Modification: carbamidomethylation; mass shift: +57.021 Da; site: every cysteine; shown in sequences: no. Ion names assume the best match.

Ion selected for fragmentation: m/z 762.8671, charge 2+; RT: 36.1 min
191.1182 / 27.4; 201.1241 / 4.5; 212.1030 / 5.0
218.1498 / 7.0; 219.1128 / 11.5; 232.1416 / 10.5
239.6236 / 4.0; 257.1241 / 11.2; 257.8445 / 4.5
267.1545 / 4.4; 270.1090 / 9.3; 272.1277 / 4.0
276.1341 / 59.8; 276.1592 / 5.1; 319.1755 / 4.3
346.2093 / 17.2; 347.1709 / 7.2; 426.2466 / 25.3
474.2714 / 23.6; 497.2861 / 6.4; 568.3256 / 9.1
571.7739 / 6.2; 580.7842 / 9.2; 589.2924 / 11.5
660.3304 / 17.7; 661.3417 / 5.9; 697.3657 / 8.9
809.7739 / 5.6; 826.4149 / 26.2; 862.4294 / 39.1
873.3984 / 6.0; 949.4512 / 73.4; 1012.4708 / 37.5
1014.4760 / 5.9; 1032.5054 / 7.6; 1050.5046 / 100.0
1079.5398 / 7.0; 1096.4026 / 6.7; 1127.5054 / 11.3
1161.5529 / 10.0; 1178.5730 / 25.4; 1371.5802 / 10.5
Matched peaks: y11 = 1050.50 | y10 = 949.45 | b3 = 276.13 | y9 = 862.43 | a2 = 191.12 | y12 = 1178.57 | y5 = 474.27 | y7 = 660.33 | y4 = 346.21 | y6 = 589.29 | b2 = 219.11 | internal GAQ = 257.12 | y12-H2O 2+ = 580.78 | y11-H2O = 1032.51 | b4 = 347.17 | y2 = 218.15 | y2-NH3 = 201.12 | a4 = 319.18
Putative IDs:
1. AFGAQTSTTADQGAAK - 99%
Modified residues: none
Protein match: Nuclear pore complex protein Nup153 (NUP153, P49790)
Residues: 1172-1187
Neutral mass: 1523.720 Da
Order not fixed by the main ion series: A1-F2, G13-A14, A15-K16

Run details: Origin (species): Homo sapiens. Conditions of this sample: run type: fraction series; material: cell lysate tryptic digest; method: 2D SCX-RP UHPLC-MS/MS, long gradients; fraction: SCX 10 mM salt step. Fragmentation method: HCD.